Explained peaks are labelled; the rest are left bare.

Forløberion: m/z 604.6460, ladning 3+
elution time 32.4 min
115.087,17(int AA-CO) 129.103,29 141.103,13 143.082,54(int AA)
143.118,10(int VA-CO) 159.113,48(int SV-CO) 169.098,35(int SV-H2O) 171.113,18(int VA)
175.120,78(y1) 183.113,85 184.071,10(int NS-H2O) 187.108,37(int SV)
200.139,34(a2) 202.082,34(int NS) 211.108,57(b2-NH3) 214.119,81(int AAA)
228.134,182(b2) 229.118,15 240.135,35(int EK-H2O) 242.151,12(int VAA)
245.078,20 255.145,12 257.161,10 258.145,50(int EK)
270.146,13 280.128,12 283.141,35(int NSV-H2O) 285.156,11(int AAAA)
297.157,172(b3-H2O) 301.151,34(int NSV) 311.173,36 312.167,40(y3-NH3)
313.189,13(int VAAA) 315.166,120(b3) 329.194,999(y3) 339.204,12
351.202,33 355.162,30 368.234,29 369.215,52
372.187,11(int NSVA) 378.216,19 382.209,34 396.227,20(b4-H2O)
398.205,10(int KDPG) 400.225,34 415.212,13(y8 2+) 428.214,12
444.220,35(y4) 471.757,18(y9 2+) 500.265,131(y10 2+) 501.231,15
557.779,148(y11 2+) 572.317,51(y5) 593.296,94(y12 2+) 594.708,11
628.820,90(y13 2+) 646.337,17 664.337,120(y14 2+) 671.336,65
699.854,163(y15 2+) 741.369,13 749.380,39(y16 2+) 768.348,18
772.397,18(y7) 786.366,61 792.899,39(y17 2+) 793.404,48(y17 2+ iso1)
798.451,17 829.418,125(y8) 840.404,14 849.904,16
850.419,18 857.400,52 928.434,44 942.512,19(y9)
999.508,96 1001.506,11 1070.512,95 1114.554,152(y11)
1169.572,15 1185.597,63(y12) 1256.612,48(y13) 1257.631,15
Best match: LNSVAAAAN(+0.98)GLGAEKDPGR (confidence 99%)
Modifications: deamidation on N9
Molecular formula: C75H126N24O28
Bond coverage: 15 of 18
Organism: Homo sapiens
Observed mass: 1810.916 Da
Stretches of unproven order: L1-N2, A13-E14, P17-G18

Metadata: The sample analysed here came from Homo sapiens. The peptides result from digestion with trypsin. Fragmentation by HCD.